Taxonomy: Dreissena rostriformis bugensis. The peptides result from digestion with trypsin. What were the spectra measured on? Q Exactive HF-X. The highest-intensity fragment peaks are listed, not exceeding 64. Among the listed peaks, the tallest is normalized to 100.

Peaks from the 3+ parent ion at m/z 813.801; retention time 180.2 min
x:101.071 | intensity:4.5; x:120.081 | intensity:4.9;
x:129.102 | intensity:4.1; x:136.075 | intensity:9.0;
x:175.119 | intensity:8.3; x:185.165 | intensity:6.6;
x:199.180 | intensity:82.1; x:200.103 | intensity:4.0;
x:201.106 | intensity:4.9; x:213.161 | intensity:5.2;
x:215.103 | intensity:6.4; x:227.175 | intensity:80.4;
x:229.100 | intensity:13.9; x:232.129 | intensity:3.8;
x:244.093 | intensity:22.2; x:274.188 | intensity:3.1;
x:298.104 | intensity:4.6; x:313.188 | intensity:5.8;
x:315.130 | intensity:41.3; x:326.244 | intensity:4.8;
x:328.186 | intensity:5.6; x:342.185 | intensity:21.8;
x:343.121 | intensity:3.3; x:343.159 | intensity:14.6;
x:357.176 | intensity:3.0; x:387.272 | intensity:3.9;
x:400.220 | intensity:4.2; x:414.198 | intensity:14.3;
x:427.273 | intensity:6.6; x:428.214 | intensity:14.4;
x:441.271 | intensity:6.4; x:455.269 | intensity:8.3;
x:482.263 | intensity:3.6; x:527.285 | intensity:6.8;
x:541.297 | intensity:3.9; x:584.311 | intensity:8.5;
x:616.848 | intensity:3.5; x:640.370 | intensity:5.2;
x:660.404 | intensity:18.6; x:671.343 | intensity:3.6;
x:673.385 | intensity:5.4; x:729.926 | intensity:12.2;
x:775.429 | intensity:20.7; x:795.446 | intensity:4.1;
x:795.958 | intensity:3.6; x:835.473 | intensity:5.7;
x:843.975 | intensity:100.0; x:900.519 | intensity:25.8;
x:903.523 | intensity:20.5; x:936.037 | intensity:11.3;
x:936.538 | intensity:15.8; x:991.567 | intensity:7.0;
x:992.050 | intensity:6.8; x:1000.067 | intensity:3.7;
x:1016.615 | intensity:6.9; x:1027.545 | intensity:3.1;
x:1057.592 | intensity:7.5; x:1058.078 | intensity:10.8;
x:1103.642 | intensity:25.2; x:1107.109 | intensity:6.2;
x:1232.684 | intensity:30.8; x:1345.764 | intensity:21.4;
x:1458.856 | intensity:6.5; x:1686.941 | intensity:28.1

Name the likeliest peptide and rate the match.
{"LLVDQALPMLIESLKDSSVIVR": 0.99}

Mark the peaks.
immonium Q 101.071
y1 175.119
int LV-CO 185.165
a2 199.180
int QA 200.103
int PM-CO 201.106
int LV 213.161
int VD 215.103
b2 227.175
int PM 229.100
int DQ 244.093
y2 274.188
int QAL 313.188
int DQA 315.130
b3 326.244
int LVD 328.186
int LPM 342.185
int VDQ 343.159
y3 387.272
int VDQA 414.198
int DQAL 428.214
b4 441.271
int LPML 455.269
int PMLIE 584.311
y11^2 616.848
b6 640.370
y6 660.404
int PMLIES 671.343
y12^2 673.385
y13^2 729.926
y7 775.429
y14^2 795.446
y15-NH3^2 835.473
y15^2 843.975
y16^2 900.519
y8 903.523
y17^2 936.037
y17^2 13C 936.538
y18-NH3^2 991.567
y18^2 1000.067
y9 1016.615
y19^2 1057.592
y10 1103.642
y20^2 1107.109
y11 1232.684
y12 1345.764
y13 1458.856
y15 1686.941

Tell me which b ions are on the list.
b2, b3, b4 and b6.